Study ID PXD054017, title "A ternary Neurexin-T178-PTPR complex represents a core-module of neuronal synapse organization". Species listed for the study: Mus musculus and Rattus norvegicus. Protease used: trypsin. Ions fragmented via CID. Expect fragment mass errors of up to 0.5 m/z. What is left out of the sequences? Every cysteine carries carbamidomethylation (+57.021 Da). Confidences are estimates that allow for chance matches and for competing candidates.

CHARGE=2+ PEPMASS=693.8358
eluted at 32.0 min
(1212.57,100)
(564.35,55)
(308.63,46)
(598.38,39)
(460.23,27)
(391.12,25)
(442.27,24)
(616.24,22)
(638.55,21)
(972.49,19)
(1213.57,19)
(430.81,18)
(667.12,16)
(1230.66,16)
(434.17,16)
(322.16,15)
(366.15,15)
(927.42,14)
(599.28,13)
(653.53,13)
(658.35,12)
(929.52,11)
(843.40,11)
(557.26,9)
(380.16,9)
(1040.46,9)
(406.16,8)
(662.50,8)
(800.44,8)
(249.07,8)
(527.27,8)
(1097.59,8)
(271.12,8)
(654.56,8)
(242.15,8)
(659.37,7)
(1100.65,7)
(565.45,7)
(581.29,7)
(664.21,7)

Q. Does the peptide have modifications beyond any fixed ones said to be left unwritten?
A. Yes: formylation on the N-terminus.

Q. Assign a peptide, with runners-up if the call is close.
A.
1. (fo)-QLQEEDRGIDR - probable

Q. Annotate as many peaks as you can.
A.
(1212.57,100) b10
(564.35,55) none
(308.63,46) y5++
(598.38,39) none
(460.23,27) y4
(391.12,25) none
(442.27,24) y4-H2O
(616.24,22) y5 or y10++
(638.55,21) none
(972.49,19) y8-NH3
(1213.57,19) none
(430.81,18) y7++
(667.12,16) none
(1230.66,16) y10
(434.17,16) none
(322.16,15) none
(366.15,15) y6++
(927.42,14) b7
(599.28,13) none
(653.53,13) none
(658.35,12) none
(929.52,11) none
(843.40,11) y7-NH3
(557.26,9) none
(380.16,9) b3-H2O
(1040.46,9) none
(406.16,8) none
(662.50,8) none
(800.44,8) none
(249.07,8) none
(527.27,8) b4
(1097.59,8) b9
(271.12,8) none
(654.56,8) none
(242.15,8) a2
(659.37,7) none
(1100.65,7) y9-NH3
(565.45,7) none
(581.29,7) none
(664.21,7) none